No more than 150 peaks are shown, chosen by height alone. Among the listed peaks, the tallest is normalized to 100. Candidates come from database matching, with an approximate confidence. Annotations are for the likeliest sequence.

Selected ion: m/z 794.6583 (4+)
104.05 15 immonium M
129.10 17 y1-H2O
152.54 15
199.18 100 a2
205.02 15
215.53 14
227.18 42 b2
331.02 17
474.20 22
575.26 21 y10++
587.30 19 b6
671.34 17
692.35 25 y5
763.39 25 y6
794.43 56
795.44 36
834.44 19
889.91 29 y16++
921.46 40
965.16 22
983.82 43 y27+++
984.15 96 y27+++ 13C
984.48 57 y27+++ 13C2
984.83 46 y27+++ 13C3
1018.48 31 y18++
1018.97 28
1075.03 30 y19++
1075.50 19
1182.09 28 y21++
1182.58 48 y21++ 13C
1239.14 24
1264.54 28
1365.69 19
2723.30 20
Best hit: ILGMGDILTLIEKAQTDVDADEAAEMERK (probable)
Molecular formula: C134H227N35O49S2
Precursor mass error: +7.9 ppm
Explained intensity: 62%
Bond coverage: 9 of 28
Precursor neutral mass: 3174.604 Da
Order not shown by the fragments: G3-D6, T9-L10, E12-K13, A14-D19, A20-A23, E25-K29

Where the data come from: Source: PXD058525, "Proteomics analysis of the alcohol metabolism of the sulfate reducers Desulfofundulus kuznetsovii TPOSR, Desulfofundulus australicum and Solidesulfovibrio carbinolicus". The sample: material: cells; genotype: wild type; treatment: electron donor: ethanol; dose: 20 mM; medium: sulfate basal medium with cobalt and vitamin B12; time: mid-exponential phase. Digestion was done with trypsin. Instrument used: Orbitrap Exploris 480. Fragmentation used: HCD.